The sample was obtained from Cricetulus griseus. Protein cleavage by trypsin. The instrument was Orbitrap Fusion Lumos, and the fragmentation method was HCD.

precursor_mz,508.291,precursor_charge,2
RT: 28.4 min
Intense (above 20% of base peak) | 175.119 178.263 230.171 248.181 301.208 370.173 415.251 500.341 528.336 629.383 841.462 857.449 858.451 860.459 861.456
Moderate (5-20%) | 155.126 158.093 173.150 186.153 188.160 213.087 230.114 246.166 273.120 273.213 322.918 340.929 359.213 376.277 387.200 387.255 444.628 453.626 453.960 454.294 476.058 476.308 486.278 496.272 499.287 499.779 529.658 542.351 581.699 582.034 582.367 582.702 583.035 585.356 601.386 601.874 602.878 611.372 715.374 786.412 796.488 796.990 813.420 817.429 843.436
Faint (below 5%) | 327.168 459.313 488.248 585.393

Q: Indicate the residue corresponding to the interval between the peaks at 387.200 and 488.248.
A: The spacing comes out at 101.048. That corresponds to threonine (T), residue mass 101.048.

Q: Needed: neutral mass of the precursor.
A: Multiplying (m/z − 1.00728) by 2 gives a neutral mass of 1014.567 Da.

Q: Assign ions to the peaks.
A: y1 +R at 175.119, y3 +PD at 387.200, y4 +T at 488.248, y6 +NL at 715.374, b1 +[TMT6plex]-A at 301.208, b2 +N at 415.251, b3 +L at 528.336, b4 +T at 629.383, b6 +PD at 841.462, y1-NH3 at 158.093, y2-NH3 at 273.120, y3-NH3 at 370.173, b4-H2O at 611.372, a1 at 273.213, a2 at 387.255, a3 at 500.341, a4 at 601.386, prec-H2O²⁺ at 499.287, prec-NH3²⁺ at 499.779, cleaved tag at 230.171

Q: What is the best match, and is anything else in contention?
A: [TMT6plex]-ANLTPDR (probable)

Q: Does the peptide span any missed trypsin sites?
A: No site was missed.

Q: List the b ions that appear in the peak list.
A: b1, b2, b3, b4 and b6.

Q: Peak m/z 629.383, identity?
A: The peak at m/z 629.383 belongs to b4, i.e. the first 4 residues (ANLT), charge 1+.

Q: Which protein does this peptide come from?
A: Zinc finger CCCH domain-containing protein 18 isoform X1 (Zc3h18, A0A9J7FTE6), residues 934 to 940.